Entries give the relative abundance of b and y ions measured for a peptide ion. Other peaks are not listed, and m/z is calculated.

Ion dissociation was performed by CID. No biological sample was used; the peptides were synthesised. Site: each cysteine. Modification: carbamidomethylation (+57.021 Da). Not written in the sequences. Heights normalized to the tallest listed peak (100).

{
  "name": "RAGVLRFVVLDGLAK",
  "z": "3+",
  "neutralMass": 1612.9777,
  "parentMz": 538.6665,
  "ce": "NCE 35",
  "peakList": [[218.150, 9, "y2"], [228.146, 1, "b2"], [249.163, 1, "b5++"], [252.145, 1, "y5++"], [285.167, 1, "b3"], [308.687, 1, "y6++"], [327.214, 9, "b6++"], [331.234, 1, "y3"], [358.221, 1, "y7++"], [384.235, 2, "b4"], [388.255, 36, "y4"], [400.748, 1, "b7++"], [407.755, 1, "y8++"], [450.282, 2, "b8++"], [481.289, 1, "y9++"], [497.319, 2, "b5"], [499.817, 5, "b9++"], [503.282, 4, "y5"], [556.359, 5, "b10++"], [559.340, 1, "y10++"], [613.872, 100, "b11++"], [616.366, 6, "y6"], [642.383, 37, "b12++"], [653.421, 1, "b6"], [665.416, 1, "y12++"], [693.927, 3, "y13++"], [698.925, 53, "b13++"], [715.435, 5, "y7"], [729.446, 4, "y14++"], [734.443, 61, "b14++"], [800.489, 1, "b7"], [814.503, 2, "y8"], [899.557, 1, "b8"], [961.572, 3, "y9"], [998.626, 1, "b9"], [1111.710, 1, "b10"], [1117.673, 1, "y10"], [1226.737, 1, "b11"], [1283.758, 1, "b12"], [1329.825, 1, "y12"], [1386.847, 1, "y13"], [1396.842, 1, "b13"]]
}

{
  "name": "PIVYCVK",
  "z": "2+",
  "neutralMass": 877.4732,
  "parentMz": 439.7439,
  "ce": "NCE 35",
  "peakList": [[147.113, 1, "y1"], [211.144, 25, "b2"], [246.181, 1, "y2"], [285.141, 1, "y4++"], [310.213, 6, "b3"], [334.675, 1, "y5++"], [391.217, 1, "y6++"], [406.212, 2, "y3"], [473.276, 1, "b4"], [569.275, 19, "y4"], [633.307, 1, "b5"], [668.344, 100, "y5"], [732.375, 2, "b6"], [781.428, 10, "y6"]]
}

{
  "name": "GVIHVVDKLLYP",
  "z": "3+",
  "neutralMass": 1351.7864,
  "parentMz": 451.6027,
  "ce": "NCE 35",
  "peakList": [[157.097, 3, "b2"], [270.181, 1, "b3"], [279.134, 11, "y2"], [303.192, 3, "b6++"], [317.202, 1, "y5++"], [360.706, 1, "b7++"], [374.716, 1, "y6++"], [392.218, 1, "y3"], [407.240, 5, "b4"], [424.250, 3, "y7++"], [424.753, 3, "b8++"], [481.295, 3, "b9++"], [505.302, 1, "y4"], [506.309, 4, "b5"], [537.837, 24, "b10++"], [542.313, 2, "y9++"], [598.856, 35, "y10++"], [605.377, 25, "b6"], [619.369, 100, "b11++"], [633.397, 7, "y5"], [648.390, 1, "y11++"], [720.404, 6, "b7"], [748.424, 4, "y6"], [847.492, 1, "y7"], [848.499, 1, "b8"], [946.561, 1, "y8"], [961.583, 1, "b9"], [1074.667, 1, "b10"], [1083.620, 1, "y9"]]
}

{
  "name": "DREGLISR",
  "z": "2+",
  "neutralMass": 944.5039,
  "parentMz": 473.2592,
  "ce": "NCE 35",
  "peakList": [[175.119, 4, "y1"], [244.663, 1, "y4++"], [262.151, 2, "y2"], [272.135, 2, "b2"], [273.174, 1, "y5++"], [286.145, 1, "b5++"], [375.235, 2, "y3"], [386.203, 1, "b7++"], [401.178, 2, "b3"], [415.746, 100, "y7++"], [458.199, 2, "b4"], [488.319, 1, "y4"], [545.341, 7, "y5"], [571.283, 2, "b5"], [674.383, 7, "y6"], [684.367, 6, "b6"], [771.400, 5, "b7"]]
}